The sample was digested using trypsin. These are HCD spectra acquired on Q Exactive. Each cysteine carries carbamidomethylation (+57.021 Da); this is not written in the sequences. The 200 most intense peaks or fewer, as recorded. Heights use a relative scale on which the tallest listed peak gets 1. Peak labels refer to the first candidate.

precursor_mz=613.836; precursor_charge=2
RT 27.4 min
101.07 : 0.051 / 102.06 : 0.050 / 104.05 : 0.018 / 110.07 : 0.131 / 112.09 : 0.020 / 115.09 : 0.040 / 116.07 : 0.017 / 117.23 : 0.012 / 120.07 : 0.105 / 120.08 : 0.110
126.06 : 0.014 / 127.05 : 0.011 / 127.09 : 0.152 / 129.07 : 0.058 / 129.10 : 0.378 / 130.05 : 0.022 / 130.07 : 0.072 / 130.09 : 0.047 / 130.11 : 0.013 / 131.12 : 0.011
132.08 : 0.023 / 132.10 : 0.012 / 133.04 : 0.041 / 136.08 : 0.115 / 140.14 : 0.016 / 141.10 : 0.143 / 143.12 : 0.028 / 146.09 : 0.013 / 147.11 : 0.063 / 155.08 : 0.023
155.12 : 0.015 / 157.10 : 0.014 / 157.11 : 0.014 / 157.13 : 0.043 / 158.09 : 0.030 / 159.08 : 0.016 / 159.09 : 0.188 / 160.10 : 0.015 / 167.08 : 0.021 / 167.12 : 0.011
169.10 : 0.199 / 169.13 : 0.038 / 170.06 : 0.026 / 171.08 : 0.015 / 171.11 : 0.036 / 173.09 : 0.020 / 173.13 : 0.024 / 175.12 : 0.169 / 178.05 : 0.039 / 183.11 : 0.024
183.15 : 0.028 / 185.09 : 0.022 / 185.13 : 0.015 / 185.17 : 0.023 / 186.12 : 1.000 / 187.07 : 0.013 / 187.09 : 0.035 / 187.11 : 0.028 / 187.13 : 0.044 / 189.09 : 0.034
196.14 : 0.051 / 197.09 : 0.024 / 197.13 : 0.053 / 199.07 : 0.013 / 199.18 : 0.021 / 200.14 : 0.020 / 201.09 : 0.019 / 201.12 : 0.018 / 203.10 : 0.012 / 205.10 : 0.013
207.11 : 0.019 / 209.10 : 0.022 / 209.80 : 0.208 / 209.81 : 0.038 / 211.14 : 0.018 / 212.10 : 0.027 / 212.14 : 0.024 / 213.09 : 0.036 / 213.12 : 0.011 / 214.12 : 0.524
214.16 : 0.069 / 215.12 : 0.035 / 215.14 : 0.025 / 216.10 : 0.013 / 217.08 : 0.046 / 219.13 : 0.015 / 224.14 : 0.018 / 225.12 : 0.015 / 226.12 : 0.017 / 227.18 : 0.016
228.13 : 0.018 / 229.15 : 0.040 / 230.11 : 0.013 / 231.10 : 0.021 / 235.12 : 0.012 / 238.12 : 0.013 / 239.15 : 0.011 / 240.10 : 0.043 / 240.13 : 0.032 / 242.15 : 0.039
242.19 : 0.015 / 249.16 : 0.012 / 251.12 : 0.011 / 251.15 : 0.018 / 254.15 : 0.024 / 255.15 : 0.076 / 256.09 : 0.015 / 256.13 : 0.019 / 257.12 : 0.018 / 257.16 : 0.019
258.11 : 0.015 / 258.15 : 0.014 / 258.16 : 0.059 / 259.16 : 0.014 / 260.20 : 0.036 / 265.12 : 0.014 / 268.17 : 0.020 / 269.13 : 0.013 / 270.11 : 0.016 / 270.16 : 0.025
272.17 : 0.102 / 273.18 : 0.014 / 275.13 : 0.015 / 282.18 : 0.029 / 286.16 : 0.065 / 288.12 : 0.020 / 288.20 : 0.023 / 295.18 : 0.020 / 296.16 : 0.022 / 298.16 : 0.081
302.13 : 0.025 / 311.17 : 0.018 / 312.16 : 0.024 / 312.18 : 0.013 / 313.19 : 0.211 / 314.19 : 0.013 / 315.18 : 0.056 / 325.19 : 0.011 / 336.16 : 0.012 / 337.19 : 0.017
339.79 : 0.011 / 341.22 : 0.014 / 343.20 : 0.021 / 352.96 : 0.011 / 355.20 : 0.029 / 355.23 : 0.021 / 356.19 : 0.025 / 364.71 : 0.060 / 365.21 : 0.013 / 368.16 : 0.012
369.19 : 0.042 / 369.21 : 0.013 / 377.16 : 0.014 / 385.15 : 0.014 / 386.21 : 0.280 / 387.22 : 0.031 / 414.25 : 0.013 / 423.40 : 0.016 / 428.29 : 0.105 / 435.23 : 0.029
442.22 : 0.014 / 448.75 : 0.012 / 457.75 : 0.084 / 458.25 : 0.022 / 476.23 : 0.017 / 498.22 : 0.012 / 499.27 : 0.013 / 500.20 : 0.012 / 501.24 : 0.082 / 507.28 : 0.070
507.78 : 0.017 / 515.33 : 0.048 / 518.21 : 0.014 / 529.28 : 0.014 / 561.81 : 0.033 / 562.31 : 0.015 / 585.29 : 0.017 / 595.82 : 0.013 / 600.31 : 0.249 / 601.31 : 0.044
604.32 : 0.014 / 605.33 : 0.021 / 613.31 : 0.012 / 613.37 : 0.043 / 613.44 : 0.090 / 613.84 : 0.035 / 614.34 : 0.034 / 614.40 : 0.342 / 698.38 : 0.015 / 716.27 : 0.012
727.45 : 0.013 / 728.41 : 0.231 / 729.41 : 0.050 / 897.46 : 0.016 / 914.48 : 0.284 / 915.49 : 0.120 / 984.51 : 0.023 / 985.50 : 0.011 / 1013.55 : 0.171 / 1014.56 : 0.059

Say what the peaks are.
175.12 = y1 +R, 272.17 = y2 +P, 386.21 = y3 +N, 501.24 = y4 +D, 600.31 = y5 +V, 728.41 = y6 +K, 364.71 = y6++, 914.48 = y7 +W, 457.75 = y7++, 1013.55 = y8 +V, 507.28 = y8++, 214.12 = b2 +NV, 313.19 = b3 +V, 499.27 = b4 +W, 157.11 = y1-H2O, 158.09 = y1-NH3, 255.15 = y2-NH3, 369.19 = y3-NH3, 356.19 = y6-NH3++, 897.46 = y7-NH3, 197.09 = b2-NH3, 295.18 = b3-H2O, 296.16 = b3-NH3, 186.12 = a2, 605.33 = precursor-NH3++, 613.84 = precursor++, 212.10 = internal-NP, 258.16 = internal-VW-CO, 286.16 = internal-VW, 315.18 = internal-WK, 343.20 = internal-KVD, 414.25 = internal-VWK, 529.28 = internal-WKVD, 112.09 = imm(R-NH3), 159.09 = imm(W), 160.10 = imm(W) iso1, 215.12 = b2 iso1, 259.16 = internal-VW-CO iso1, 273.18 = y2 iso1, 314.19 = b3 iso1, 365.21 = y6++ iso1, 387.22 = y3 iso1, 458.25 = y7++ iso1, 507.78 = y8++ iso1, 601.31 = y5 iso1, 614.34 = precursor++ iso1, 729.41 = y6 iso1, 915.49 = y7 iso1, 1014.56 = y8 iso1

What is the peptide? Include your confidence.
NVVWKVDNPR, 99%

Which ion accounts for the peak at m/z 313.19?
The identity of the m/z 313.19 peak is b3: the first 3 residues (NVV), charge 1+.